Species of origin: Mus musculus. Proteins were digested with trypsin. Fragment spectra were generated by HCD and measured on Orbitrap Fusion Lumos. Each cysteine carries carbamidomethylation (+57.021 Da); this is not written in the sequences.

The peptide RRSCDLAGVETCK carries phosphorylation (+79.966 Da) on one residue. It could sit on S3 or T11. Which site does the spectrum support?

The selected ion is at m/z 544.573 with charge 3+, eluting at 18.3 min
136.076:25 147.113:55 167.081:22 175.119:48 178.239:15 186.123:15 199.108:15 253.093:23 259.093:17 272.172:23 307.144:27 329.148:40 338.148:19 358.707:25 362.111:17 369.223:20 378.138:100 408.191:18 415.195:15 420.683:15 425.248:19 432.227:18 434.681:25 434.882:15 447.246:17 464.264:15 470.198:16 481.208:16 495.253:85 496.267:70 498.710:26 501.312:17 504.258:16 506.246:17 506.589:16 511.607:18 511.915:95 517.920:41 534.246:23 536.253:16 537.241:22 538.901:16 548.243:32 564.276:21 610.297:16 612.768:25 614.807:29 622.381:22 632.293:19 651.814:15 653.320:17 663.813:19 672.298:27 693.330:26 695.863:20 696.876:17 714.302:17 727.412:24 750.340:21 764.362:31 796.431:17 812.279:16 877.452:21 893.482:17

With the modification at S3, the peptide reads RRS(ph)CDLAGVETCK. The modification must be on S3, not on T11, to fit b8^2 at 498.710, b9^2 at 548.243 and y7 at 764.362.

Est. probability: 99%
Labelled peaks:
ion	m/z
y1	147.11
y2	307.14
b5-H3PO4^2	329.15
b5^2	378.14
y3	408.19
b6^2	434.68
b7^2	470.20
b8^2	498.71
p-H3PO4^3	511.92
y4	537.24
p-NH3^3	538.90
b9^2	548.24
b10^2	612.77
y6	693.33
y7	764.36
y8	877.45